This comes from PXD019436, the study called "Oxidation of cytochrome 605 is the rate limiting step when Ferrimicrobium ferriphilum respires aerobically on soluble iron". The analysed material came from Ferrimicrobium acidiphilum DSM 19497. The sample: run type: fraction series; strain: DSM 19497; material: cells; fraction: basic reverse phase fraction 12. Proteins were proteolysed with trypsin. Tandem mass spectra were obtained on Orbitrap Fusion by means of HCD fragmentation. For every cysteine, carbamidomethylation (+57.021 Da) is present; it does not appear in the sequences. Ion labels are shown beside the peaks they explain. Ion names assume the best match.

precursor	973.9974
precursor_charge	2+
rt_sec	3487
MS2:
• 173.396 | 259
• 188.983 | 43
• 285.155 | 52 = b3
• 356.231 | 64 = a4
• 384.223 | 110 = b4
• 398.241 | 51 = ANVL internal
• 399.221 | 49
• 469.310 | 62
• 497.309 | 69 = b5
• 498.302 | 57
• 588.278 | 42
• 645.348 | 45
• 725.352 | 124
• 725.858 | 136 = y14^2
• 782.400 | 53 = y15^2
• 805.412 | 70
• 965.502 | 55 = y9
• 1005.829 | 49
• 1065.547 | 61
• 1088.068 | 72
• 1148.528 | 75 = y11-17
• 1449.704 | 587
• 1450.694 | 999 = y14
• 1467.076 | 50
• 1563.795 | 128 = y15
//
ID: VANVLPGMEAAFVDIGTN[Deamidated]K
Probability: 0.50
Observed mass: 1945.980 Da